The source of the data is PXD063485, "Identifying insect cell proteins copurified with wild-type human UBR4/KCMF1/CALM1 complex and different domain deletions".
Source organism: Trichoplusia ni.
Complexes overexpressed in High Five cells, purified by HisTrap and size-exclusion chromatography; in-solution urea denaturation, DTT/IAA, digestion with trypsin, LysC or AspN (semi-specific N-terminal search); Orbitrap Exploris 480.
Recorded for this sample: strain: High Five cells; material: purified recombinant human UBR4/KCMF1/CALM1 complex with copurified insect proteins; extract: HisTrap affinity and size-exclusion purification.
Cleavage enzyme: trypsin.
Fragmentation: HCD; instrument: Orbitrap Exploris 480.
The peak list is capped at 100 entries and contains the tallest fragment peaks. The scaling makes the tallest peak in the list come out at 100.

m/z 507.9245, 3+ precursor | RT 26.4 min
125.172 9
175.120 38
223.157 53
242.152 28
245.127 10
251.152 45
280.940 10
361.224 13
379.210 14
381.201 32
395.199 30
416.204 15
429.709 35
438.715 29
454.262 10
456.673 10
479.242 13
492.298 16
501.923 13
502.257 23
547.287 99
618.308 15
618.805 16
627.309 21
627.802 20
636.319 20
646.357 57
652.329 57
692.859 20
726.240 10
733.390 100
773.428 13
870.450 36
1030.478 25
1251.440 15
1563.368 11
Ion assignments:
175.120	y1
223.157	a2
242.152	internal LQ
245.127	y2-NH3
251.152	b2
361.224	y3
379.210	b3
395.199	b6++
429.709	b7-H2O++
438.715	b7++
479.242	b8-H2O++
492.298	b4
501.923	parent-H2O+++
502.257	parent-NH3+++
547.287	y5
627.309	y11-H2O++
627.802	y11-NH3++
636.319	y11++
646.357	y6
652.329	b5
692.859	y12++
733.390	y7
870.450	y8
1030.478	y9
Peptide call: HLQLC(cam)HSVGEVSR
Estimated confidence: confident, 99%
Could also be: none close
Molecular formula: C63H104N22O20S
Mass error: -0.1 ppm
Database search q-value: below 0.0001
Protein match: Cleavage and polyadenylation specificity factor subunit 2 (LOC113492478, A0A7E5VBS3)
Residues: 307-319
Organism: Trichoplusia ni
Neutral mass: 1520.752 Da
Order not shown by the fragments: G9-E10, V11-S12